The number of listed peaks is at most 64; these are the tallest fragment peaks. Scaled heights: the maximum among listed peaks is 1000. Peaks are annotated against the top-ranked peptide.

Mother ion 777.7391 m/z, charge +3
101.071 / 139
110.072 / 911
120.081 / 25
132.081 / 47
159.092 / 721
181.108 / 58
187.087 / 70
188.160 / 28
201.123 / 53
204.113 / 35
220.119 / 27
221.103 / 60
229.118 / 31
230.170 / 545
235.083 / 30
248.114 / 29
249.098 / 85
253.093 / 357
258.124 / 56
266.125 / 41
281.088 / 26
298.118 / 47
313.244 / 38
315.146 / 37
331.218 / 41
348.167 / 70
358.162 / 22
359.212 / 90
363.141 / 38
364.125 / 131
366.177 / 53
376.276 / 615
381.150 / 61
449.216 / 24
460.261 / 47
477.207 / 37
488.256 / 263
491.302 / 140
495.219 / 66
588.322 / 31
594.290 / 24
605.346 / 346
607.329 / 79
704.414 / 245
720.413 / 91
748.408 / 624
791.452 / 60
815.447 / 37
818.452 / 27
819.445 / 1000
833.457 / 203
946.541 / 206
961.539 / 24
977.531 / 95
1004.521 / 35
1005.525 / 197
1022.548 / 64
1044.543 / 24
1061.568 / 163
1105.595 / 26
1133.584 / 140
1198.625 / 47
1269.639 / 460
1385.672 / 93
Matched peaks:
y1 376.276
y2 491.302
y3 605.346
y4 704.414
y5 833.457
y6 946.541
y7 1061.568
y8 1198.625
b1 359.212
b2 488.256
b4 748.408
b5 819.445
b6 1005.525
b7 1133.584
b9 1385.672
y3-NH3 588.322
y5-H2O 815.447
y7-NH3 1044.543
a1 331.218
a2 460.261
a3 607.329
a4 720.413
a5 791.452
a6 977.531
a7 1105.595
internal DL-CO 201.123
internal DL 229.118
internal HD 253.093
internal AW 258.124
internal QH 266.125
internal WQ 315.146
internal DLE 358.162
internal HDL 366.177
internal QHD 381.150
internal HDLE 495.219
imm. Q 101.071
imm. H 110.072
imm. F 120.081
imm. W 159.092
intact tag 230.170
Suggested sequence: (+229.16)-EEFLAWQHDLEVNDK(+229.16) 99%
PTMs: a TMT 6/10/11-plex tag on the N-terminus and a TMT 6/10/11-plex tag on K15; Molecular formula: C100[13C]8H161N23[15N]2O32; Theoretical neutral mass: 2330.1949 Da; Mass error: +0.3 ppm; Bond coverage: 13 of 14; Protein: 5'-AMP-activated protein kinase subunit beta-1 (PRKAB1, Q9Y478); Position in protein: 58-72

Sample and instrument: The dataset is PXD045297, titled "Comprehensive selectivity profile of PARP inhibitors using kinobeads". Sample origin: Homo sapiens. The digestion used trypsin.